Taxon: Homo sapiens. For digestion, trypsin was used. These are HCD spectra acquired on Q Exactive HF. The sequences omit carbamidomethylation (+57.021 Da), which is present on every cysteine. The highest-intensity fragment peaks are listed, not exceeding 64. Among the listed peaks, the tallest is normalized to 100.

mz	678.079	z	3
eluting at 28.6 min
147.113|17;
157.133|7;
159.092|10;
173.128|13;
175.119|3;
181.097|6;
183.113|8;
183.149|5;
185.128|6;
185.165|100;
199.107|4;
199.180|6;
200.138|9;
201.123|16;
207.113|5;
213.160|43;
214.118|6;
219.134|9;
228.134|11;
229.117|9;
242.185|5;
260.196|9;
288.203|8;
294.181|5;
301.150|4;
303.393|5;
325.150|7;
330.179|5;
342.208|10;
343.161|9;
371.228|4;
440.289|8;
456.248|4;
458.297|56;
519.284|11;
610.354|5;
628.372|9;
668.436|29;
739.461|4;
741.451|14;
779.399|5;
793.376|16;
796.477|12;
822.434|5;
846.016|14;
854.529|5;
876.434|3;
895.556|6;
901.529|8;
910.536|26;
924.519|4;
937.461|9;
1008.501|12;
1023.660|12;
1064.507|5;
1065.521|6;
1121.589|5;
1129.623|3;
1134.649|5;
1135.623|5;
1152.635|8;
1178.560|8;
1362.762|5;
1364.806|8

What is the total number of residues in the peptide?
A total of 18 residues.

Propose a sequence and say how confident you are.
* LVEVNLNNIKNIPIPTLK, probability 0.99

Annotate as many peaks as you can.
147.113 y1, 260.196 y2, 458.297 y4, 668.436 y6, 895.556 y8, 1023.660 y9, 739.461 y13^2, 796.477 y14^2, 846.016 y15^2, 910.536 y16^2, 213.160 b2, 342.208 b3, 1364.806 b12, 242.185 y2-18, 440.289 y4-18, 901.529 y16-18^2, 185.165 a2, 181.097 int. PT-18, 199.107 int. PT, 200.138 int. NL-28, 201.123 int. VE-28, 214.118 int. VN, 228.134 int. NL, 229.117 int. VE, 325.150 int. EVN-18, 343.161 int. EVN, 456.248 int. EVNL

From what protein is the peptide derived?
Tropomodulin-3 (TMOD3, Q9NYL9), residues 200 to 217.

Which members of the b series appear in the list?
b2, b3 and b12.

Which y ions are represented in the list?
y1, y2, y4, y6, y8, y9, y13, y14, y15 and y16.

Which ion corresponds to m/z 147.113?
It is y1 at m/z 147.113: the last residue (K), charge 1+.